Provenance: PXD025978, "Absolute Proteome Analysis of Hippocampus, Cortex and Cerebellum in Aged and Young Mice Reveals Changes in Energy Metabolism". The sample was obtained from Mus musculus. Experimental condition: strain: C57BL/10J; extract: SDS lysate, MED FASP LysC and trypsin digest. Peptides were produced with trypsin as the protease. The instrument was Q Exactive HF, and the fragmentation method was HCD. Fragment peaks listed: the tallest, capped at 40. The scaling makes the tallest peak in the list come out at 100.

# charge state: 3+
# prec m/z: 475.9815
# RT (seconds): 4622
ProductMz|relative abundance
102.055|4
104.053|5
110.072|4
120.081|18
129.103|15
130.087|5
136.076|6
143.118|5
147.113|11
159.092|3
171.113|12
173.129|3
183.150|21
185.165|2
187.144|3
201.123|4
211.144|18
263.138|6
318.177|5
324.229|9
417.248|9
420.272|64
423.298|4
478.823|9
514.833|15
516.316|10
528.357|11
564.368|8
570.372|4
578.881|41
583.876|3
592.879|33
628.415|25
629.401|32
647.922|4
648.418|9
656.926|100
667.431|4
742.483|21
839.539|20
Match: IGVTVLSRILARK
P(correct): 0.99
Mods: none | Elemental formula: C64H120N20O16 | Calculated monoisotopic mass: 1424.9191 Da | Mass error: +2.5 ppm | Bond coverage: 6 of 12 | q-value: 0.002
Peak labels:
129.103  y1-H2O
130.087  y1-NH3
143.118  a2
147.113  y1
171.113  b2
173.129  internal VT-CO
201.123  internal VT
478.823  y8^2
528.357  y9^2
570.372  y10-NH3^2
578.881  y10^2
628.415  y11^2
647.922  y12-H2O^2
648.418  y12-NH3^2
656.926  y12^2